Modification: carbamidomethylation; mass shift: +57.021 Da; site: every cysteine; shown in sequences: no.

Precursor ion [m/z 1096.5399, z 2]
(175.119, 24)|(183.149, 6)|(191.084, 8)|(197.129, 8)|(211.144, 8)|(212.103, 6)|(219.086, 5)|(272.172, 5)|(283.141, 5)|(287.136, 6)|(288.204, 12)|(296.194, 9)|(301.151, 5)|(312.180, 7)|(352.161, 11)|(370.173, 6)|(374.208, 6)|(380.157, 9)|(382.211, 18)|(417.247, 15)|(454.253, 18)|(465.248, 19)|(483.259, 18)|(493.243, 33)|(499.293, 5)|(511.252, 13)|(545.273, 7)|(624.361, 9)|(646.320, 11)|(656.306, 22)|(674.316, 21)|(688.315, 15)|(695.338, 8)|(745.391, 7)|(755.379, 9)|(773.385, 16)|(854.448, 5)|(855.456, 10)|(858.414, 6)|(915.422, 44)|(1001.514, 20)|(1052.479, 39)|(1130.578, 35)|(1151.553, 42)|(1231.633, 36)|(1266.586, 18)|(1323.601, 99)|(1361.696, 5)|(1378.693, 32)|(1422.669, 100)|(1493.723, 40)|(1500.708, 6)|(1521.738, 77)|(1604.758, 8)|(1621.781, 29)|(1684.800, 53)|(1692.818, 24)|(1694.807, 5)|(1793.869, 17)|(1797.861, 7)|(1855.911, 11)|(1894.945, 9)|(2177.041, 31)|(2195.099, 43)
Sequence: LSAGATAQDFTGAFTEAVAAHR
Confidence in the match: 90%
Runners-up: none
Intensity explained: 17%
Backbone bonds with an ion: 6 of 21
Source protein: Catalase (katE, A0ABY3ZCM1)
Residues: 669-690
Protein's organism: Streptomyces rimosus
Fragment annotation:
(175.119, 24) "y1"|(183.149, 6) "n/a"|(191.084, 8) "n/a"|(197.129, 8) "n/a"|(211.144, 8) "n/a"|(212.103, 6) "n/a"|(219.086, 5) "n/a"|(272.172, 5) "n/a"|(283.141, 5) "n/a"|(287.136, 6) "n/a"|(288.204, 12) "n/a"|(296.194, 9) "n/a"|(301.151, 5) "n/a"|(312.180, 7) "y2"|(352.161, 11) "n/a"|(370.173, 6) "n/a"|(374.208, 6) "n/a"|(380.157, 9) "n/a"|(382.211, 18) "b5-H2O"|(417.247, 15) "n/a"|(454.253, 18) "y4"|(465.248, 19) "n/a"|(483.259, 18) "b6-H2O"|(493.243, 33) "n/a"|(499.293, 5) "n/a"|(511.252, 13) "n/a"|(545.273, 7) "n/a"|(624.361, 9) "y6"|(646.320, 11) "n/a"|(656.306, 22) "n/a"|(674.316, 21) "n/a"|(688.315, 15) "n/a"|(695.338, 8) "n/a"|(745.391, 7) "n/a"|(755.379, 9) "n/a"|(773.385, 16) "n/a"|(854.448, 5) "y8"|(855.456, 10) "n/a"|(858.414, 6) "n/a"|(915.422, 44) "n/a"|(1001.514, 20) "y9"|(1052.479, 39) "n/a"|(1130.578, 35) "n/a"|(1151.553, 42) "n/a"|(1231.633, 36) "n/a"|(1266.586, 18) "n/a"|(1323.601, 99) "n/a"|(1361.696, 5) "n/a"|(1378.693, 32) "n/a"|(1422.669, 100) "b15-NH3"|(1493.723, 40) "n/a"|(1500.708, 6) "n/a"|(1521.738, 77) "n/a"|(1604.758, 8) "n/a"|(1621.781, 29) "n/a"|(1684.800, 53) "n/a"|(1692.818, 24) "n/a"|(1694.807, 5) "n/a"|(1793.869, 17) "n/a"|(1797.861, 7) "n/a"|(1855.911, 11) "n/a"|(1894.945, 9) "n/a"|(2177.041, 31) "n/a"|(2195.099, 43) "n/a"

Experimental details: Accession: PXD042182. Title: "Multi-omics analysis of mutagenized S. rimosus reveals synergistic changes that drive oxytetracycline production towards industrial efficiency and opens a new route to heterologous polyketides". The biological material was derived from Streptomyces rimosus subsp. rimosus. Cleaved with trypsin. Note that the instrument was Q Exactive HF. Processing: isotope clusters collapsed and converted to charge 1; other peaks left as measured.